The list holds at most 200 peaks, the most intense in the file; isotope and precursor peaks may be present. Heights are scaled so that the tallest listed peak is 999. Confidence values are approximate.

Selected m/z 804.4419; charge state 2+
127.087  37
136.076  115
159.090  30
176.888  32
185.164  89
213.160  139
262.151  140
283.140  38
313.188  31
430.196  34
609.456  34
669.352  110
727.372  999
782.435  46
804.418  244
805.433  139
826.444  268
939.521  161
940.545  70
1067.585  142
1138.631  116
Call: LVEGAAQLVPVGPDSR
Certainty: probable, 90%
Not ruled out: none in contention
PTMs: none; Calculated monoisotopic mass: 1606.8679 Da; Mass error: +0.9 ppm; Matched intensity: 74%; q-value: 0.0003; Neutral mass: 1606.869 Da; Order not shown by the fragments: L1-V2, E3-A5, P10-D14, S15-R16
Explained peaks: 262.151 -> y2, 727.372 -> y7, 826.444 -> y8, 939.521 -> y9, 1067.585 -> y10, 1138.631 -> y11, 213.160 -> b2, 669.352 -> b7, 782.435 -> b8, 185.164 -> a2, 313.188 -> int AQL

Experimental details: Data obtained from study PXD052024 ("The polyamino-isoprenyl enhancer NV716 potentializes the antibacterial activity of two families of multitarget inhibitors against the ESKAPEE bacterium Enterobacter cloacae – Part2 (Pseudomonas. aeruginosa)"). The specimen is from Pseudomonas aeruginosa BWHPSA046. Proteins were digested with trypsin. Instrument used: Q Exactive Plus. Where isotope peaks gave a fragment's charge, it was converted to its singly charged m/z.